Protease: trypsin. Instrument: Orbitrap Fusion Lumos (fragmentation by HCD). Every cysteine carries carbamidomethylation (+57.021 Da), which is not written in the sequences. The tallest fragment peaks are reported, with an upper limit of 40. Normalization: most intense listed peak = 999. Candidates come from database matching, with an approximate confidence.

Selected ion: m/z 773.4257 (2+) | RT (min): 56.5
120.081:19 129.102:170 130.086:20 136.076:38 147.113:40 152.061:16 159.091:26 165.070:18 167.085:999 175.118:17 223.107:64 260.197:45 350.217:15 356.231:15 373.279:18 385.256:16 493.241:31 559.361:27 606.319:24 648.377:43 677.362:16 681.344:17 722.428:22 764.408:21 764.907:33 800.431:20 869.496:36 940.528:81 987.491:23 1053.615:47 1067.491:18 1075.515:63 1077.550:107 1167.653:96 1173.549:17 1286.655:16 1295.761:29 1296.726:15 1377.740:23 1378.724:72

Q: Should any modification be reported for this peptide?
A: No, there is none to report.

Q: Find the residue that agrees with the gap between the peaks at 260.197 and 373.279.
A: Gap of 113.082 observed, consistent with residue mass 113.084 for leucine or isoleucine (L/I).

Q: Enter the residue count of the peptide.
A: The peptide has 12 residues.

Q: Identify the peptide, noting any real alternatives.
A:
#1 SYKNLAFYWILK (99%)

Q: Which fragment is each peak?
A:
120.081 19 immonium F
129.102 170 y1-H2O
130.086 20 y1-NH3
136.076 38 immonium Y
147.113 40 y1
152.061 16 none
159.091 26 immonium W
165.070 18 none
167.085 999 none
175.118 17 none
223.107 64 a2
260.197 45 y2
350.217 15 none
356.231 15 int KNL
373.279 18 y3
385.256 16 none
493.241 31 b4
559.361 27 y4
606.319 24 b5
648.377 43 y10^2
677.362 16 b6
681.344 17 none
722.428 22 y5
764.408 21 none
764.907 33 precursor-NH3^2
800.431 20 none
869.496 36 y6
940.528 81 y7
987.491 23 b8
1053.615 47 y8
1067.491 18 none
1075.515 63 none
1077.550 107 none
1167.653 96 y9
1173.549 17 none
1286.655 16 b10
1295.761 29 y10
1296.726 15 none
1377.740 23 none
1378.724 72 none